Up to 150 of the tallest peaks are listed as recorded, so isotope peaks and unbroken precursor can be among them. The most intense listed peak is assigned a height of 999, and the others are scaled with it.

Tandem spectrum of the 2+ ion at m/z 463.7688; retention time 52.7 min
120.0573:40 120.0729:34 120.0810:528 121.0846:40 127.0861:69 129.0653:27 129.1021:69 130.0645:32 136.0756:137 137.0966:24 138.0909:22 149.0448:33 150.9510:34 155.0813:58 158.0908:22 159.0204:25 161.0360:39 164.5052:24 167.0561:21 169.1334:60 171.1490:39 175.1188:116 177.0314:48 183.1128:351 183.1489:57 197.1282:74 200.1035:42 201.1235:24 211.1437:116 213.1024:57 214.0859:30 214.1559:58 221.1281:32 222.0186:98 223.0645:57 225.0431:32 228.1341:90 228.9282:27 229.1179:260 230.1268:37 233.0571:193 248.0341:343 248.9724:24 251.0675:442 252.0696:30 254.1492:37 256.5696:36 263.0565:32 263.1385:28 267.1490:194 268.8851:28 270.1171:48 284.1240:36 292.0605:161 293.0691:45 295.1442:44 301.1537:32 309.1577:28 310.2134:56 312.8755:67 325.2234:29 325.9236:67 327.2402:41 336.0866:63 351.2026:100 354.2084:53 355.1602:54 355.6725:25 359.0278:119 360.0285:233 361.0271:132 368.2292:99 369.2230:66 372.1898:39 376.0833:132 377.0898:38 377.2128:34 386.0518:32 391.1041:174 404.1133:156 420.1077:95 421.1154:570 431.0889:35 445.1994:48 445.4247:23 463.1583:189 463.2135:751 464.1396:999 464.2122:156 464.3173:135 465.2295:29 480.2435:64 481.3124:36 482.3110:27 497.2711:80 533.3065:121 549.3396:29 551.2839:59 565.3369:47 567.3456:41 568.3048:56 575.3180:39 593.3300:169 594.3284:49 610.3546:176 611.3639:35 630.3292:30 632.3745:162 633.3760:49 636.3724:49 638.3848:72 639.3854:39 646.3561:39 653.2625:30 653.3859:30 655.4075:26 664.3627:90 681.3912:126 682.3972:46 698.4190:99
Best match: LPVK(+43.01)EAQV [low]
Neutral mass: 925.523 Da
Annotation: 183.1489 -> a2, 211.1437 -> b2, 228.1341 -> y2-H2O, 229.1179 -> y2-NH3, 310.2134 -> b3, 481.3124 -> b4, 593.3300 -> b5-NH3, 594.3284 -> b5-NH3 isotope, 610.3546 -> b5, 664.3627 -> b6-NH3, 681.3912 -> b6, 682.3972 -> b6 isotope

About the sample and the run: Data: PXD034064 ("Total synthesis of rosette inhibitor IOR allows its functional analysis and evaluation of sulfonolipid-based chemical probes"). Proteins were subjected to digestion with trypsin.